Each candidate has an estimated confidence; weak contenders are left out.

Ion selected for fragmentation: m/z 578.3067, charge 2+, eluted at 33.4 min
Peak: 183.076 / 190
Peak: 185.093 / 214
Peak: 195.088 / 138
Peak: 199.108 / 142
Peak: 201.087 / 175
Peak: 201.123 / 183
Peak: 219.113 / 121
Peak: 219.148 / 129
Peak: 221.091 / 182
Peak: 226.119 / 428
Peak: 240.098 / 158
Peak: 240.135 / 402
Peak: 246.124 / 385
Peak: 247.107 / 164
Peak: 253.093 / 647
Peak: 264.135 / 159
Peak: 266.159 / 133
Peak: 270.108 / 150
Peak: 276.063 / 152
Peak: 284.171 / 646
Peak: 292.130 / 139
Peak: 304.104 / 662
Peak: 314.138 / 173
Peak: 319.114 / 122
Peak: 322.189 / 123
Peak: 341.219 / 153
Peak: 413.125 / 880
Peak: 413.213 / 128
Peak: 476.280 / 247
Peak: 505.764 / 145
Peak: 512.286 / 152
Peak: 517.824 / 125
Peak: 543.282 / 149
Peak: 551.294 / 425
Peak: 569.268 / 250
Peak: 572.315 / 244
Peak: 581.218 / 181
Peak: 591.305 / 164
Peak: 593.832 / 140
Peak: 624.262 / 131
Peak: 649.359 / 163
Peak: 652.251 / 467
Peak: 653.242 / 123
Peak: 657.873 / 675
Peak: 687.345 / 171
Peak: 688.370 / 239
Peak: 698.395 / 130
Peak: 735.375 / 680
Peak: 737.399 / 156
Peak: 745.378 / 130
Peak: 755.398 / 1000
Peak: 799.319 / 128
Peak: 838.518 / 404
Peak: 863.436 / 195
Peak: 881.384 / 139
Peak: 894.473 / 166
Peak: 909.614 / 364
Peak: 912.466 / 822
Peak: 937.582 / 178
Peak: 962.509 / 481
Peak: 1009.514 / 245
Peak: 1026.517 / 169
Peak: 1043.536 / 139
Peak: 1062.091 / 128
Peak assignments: 284.171 (y2), 413.213 (y3), 512.286 (y4), 698.395 (y6), 755.398 (y7), 201.087 (b2), 1009.514 (b10), 266.159 (y2-H2O), 737.399 (y7-H2O), 183.076 (b2-H2O), 270.108 (b3-H2O)
Plausible peptides:
1) EASLGSVVEHK | secure, 99%
Molecular formula: C49H82N14O18
Theoretical neutral mass: 1154.5932 Da
Mass error: +4.9 ppm
Cleavages seen: 7 of 10
Source protein: Paraflagellar rod component (LMXM_09_1320, E9AMY4)
Location: 305-315
Taxon: Leishmania mexicana
Precursor neutral mass: 1154.599 Da
Specificity: one end was not made by the enzyme

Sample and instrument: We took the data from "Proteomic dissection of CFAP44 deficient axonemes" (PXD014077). The specimen is from Leishmania mexicana MHOM/GT/2001/U1103. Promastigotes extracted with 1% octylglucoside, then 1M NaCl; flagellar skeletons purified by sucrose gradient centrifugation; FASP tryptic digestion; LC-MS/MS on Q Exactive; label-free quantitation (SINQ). The enzyme used for digestion was trypsin. Instrument = Q Exactive; fragmentation = HCD.